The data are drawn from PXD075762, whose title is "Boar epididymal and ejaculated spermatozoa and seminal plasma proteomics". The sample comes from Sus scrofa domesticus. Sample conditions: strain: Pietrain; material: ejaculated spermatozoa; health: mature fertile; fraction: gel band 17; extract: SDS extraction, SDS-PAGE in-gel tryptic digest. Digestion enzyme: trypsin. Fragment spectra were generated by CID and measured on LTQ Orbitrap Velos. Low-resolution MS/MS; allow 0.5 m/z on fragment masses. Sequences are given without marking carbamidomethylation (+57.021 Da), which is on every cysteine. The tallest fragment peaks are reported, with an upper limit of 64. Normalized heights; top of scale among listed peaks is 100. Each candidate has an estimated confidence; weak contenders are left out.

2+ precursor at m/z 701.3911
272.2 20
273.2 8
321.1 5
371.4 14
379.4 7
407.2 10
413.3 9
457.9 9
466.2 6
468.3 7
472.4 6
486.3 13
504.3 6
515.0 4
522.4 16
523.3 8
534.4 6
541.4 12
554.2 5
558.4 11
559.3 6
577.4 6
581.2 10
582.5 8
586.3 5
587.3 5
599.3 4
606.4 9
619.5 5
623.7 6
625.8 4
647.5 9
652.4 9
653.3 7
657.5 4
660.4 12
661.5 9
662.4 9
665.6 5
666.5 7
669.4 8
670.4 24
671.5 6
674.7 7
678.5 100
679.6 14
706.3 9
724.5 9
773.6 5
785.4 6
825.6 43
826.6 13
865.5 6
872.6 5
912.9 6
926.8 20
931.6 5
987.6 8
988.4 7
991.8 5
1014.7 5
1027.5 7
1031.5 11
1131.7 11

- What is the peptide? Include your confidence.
  ATTTTTFPPLVPR (prob. 99%)

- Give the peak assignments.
  y2 (272.2), y3 (371.4), y7++ (413.3), b6 (577.4), y6 (678.5), y6 M+1 (679.6), b7-H2O (706.3), b7 (724.5), y7 (825.6), y7 M+1 (826.6), y8 (926.8), y9 (1027.5), b10 (1031.5)

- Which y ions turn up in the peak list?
  y2, y3, y6, y7, y8 and y9.